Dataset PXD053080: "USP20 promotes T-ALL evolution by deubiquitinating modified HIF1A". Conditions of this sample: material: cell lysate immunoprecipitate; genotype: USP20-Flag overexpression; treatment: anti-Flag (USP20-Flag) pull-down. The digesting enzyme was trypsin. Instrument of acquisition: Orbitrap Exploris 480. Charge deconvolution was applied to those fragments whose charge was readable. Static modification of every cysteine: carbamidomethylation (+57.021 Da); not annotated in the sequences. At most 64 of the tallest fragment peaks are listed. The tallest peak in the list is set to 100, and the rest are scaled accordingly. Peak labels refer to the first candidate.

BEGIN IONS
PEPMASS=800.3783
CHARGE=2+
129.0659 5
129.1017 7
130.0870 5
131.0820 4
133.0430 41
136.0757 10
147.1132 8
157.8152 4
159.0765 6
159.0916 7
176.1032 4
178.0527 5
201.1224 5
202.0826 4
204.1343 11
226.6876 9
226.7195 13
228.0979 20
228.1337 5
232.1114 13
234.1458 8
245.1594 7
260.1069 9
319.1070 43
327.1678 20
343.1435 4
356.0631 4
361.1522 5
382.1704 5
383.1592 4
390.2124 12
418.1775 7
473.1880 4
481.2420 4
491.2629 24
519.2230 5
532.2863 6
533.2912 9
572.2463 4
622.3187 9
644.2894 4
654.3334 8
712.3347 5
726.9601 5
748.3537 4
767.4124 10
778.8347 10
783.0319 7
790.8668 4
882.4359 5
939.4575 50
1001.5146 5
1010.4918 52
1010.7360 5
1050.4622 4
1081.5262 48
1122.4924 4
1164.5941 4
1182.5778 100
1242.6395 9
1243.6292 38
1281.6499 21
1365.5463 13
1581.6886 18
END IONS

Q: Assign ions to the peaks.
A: 147.1132 y1 +K, 204.1343 y2 +G, 390.2124 y3 +W, 491.2629 y4 +T, 767.4124 y6 +LY, 882.4359 y7 +D, 939.4575 y8 +G, 1010.4918 y9 +A, 1081.5262 y10 +A, 1182.5778 y11 +T, 1281.6499 y12 +V, 159.0765 b2 +SA, 319.1070 b3 +C, 418.1775 b4 +V, 519.2230 b5 +T, 129.1017 y1-H2O, 130.0870 y1-NH3, 712.3347 y13-H2O++, 748.3537 y14-NH3++, 572.2463 b6-H2O, 131.0820 a2, 129.0659 internal AG, 201.1224 internal VT, 232.1114 internal CV-CO, 260.1069 internal CV, 343.1435 internal CVT-H2O, 361.1522 internal CVT, 133.0430 immonium C(cam), 136.0757 immonium Y, 159.0916 immonium W

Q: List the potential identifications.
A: SACVTAAGDLYTWGK (99%)

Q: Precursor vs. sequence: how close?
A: Referenced to the computed m/z of 800.3772, the error is +1.3 ppm.